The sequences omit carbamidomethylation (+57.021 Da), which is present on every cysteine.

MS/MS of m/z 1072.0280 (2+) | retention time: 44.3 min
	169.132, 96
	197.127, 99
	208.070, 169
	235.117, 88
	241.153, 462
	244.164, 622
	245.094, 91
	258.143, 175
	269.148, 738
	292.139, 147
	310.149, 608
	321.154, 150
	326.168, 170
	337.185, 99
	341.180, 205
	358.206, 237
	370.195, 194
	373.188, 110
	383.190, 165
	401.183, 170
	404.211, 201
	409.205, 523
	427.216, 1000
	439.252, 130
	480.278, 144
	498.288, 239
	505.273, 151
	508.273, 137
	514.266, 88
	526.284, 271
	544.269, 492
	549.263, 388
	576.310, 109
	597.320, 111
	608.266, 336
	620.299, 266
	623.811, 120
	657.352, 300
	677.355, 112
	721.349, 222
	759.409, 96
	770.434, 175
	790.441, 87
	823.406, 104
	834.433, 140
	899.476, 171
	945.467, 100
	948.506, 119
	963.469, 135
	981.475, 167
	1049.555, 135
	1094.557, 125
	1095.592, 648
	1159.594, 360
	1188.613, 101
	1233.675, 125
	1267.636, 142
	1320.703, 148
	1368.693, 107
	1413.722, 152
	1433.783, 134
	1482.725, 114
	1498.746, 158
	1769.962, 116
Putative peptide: (+26.02)-IETGVANTGDPVEIIGM(+15.99)GAEK
Posterior probability: 0.90
Runners-up: n/a
Mass error: -4.7 ppm | Share of listed intensity explained: 56% | Bonds covered: 11 of 20 | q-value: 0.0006 | Source protein: Elongation factor Tu (tuf, A5FIJ9) | Residues: 232-252 | Protein's organism: Flavobacterium johnsoniae | Order not shown by the fragments: I1-E2, N7-D10, P11-V12, G16-M17, G18-K21
Ions assigned: 241.153 (a2); 258.143 (y2-H2O); 269.148 (b2); 326.168 (int(PVE)); 370.195 (b3); 404.211 (y4); 409.205 (b4-H2O); 427.216 (b4); 439.252 (int(PVEI)); 498.288 (a5); 508.273 (b5-H2O); 526.284 (b5); 544.269 (y6-CH4SO); 597.320 (b6); 608.266 (y6); 657.352 (y7-CH4SO); 721.349 (y7); 770.434 (y8-CH4SO); 834.433 (y8); 899.476 (y9-CH4SO); 945.467 (y9-H2O); 963.469 (y9); 1095.592 (y11-CH4SO); 1159.594 (y11); 1267.636 (y13-CH4SO); 1368.693 (y14-CH4SO); 1482.725 (y15-CH4SO)

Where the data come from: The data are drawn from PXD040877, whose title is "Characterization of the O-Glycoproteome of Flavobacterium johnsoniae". Species of origin: Flavobacterium johnsoniae UW101. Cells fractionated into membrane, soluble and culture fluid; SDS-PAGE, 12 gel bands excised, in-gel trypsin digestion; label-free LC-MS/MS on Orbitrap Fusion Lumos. The sample: strain: UW101; material: soluble fraction; extract: SDS-PAGE gel bands, trypsin digest. The digest was prepared with trypsin. Instrument used: Orbitrap Fusion Lumos.